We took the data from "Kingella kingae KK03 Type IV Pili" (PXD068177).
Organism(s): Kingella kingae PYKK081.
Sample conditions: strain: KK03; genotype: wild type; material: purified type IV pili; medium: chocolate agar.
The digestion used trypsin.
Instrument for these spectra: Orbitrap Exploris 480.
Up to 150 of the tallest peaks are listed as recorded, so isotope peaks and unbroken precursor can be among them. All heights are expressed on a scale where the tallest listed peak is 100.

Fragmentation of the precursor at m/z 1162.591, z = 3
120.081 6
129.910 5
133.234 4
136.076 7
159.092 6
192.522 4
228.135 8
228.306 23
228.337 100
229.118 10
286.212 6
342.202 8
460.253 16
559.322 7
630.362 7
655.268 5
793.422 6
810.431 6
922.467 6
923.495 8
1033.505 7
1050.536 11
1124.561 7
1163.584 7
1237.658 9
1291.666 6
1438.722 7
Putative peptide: DLLIAHM[Oxidation]LSNLNSDINITEAQIQEYAVNAQK - 90%
Calculated mass: 3484.7508 Da
Explained intensity: 45%
Backbone bonds with an ion: 14 of 30
Precursor neutral mass: 3484.751 Da
Order not fixed by the main ion series: D1-L2, I4-M7, S9-N10, N12-S13, D14-A20, Q21-I22, N28-K31
Peak annotations: 460.253 [y4]; 559.322 [y5]; 630.362 [y6]; 793.422 [y7]; 922.467 [y8]; 1050.536 [y9]; 1291.666 [y11]; 229.118 [b2]; 342.202 [b3]; 810.431 [b7]; 923.495 [b8]; 1124.561 [b10]; 1237.658 [b11]; 1438.722 [b13]; 1033.505 [y9-NH3]; 228.135 [internal-NL]; 136.076 [immonium Y]